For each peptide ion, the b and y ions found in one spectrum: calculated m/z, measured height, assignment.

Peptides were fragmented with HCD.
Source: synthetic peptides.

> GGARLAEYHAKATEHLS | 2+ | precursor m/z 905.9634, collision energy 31
m/z=110.071; rel_int=57; label=Imm-H
m/z=342.188; rel_int=20; label=b4
m/z=356.193; rel_int=49; label=y3
m/z=478.241; rel_int=24; label=b9 2+
m/z=485.235; rel_int=6; label=y4
m/z=513.759; rel_int=18; label=b10 2+
m/z=577.807; rel_int=13; label=b11 2+
m/z=586.283; rel_int=13; label=y5
m/z=655.352; rel_int=49; label=b7
m/z=657.320; rel_int=11; label=y6
m/z=663.849; rel_int=14; label=b13 2+
m/z=728.371; rel_int=27; label=b14 2+
m/z=785.415; rel_int=13; label=y7
m/z=796.900; rel_int=100; label=b15 2+
m/z=818.416; rel_int=29; label=b8
m/z=853.442; rel_int=79; label=b16 2+
m/z=856.452; rel_int=8; label=y8

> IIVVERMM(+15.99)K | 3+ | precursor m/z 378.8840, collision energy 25
m/z=147.113; rel_int=4; label=y1
m/z=227.175; rel_int=13; label=b2
m/z=291.149; rel_int=1; label=y4 2+
m/z=294.148; rel_int=2; label=y2
m/z=326.244; rel_int=1; label=b3
m/z=355.670; rel_int=2; label=y5 2+
m/z=405.204; rel_int=20; label=y6 2+
m/z=425.189; rel_int=1; label=y3
m/z=454.738; rel_int=100; label=y7 2+
m/z=511.280; rel_int=33; label=y8 2+
m/z=581.290; rel_int=3; label=y4
m/z=710.332; rel_int=19; label=y5
m/z=809.401; rel_int=24; label=y6
m/z=908.469; rel_int=3; label=y7

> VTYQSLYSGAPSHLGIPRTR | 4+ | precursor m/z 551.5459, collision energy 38
m/z=175.119; rel_int=39; label=y1
m/z=201.123; rel_int=66; label=b2
m/z=317.195; rel_int=7; label=y8 3+
m/z=378.556; rel_int=26; label=y10 3+
m/z=402.235; rel_int=6; label=y11 3+
m/z=406.759; rel_int=7; label=y7 2+
m/z=475.288; rel_int=23; label=y8 2+
m/z=492.245; rel_int=8; label=b4
m/z=518.804; rel_int=21; label=y9 2+
m/z=529.320; rel_int=17; label=y4
m/z=567.331; rel_int=100; label=y10 2+
m/z=579.277; rel_int=5; label=b5
m/z=602.849; rel_int=12; label=y11 2+
m/z=631.360; rel_int=50; label=y12 2+
m/z=674.876; rel_int=85; label=y13 2+
m/z=699.426; rel_int=10; label=y6
m/z=756.408; rel_int=54; label=y14 2+
m/z=812.510; rel_int=12; label=y7
m/z=856.466; rel_int=26; label=y16 2+

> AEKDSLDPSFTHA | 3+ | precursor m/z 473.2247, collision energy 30
m/z=201.087; rel_int=17; label=b2
m/z=227.114; rel_int=43; label=y2
m/z=328.162; rel_int=17; label=y3
m/z=329.182; rel_int=2; label=b3
m/z=330.161; rel_int=100; label=y6 2+
m/z=380.180; rel_int=10; label=b7 2+
m/z=387.674; rel_int=5; label=y7 2+
m/z=444.209; rel_int=8; label=b4
m/z=444.217; rel_int=8; label=y8 2+
m/z=531.241; rel_int=16; label=b5
m/z=562.262; rel_int=49; label=y5
m/z=609.293; rel_int=2; label=y11 2+
m/z=644.325; rel_int=14; label=b6
m/z=659.315; rel_int=62; label=y6
m/z=759.352; rel_int=26; label=b7
m/z=774.342; rel_int=3; label=y7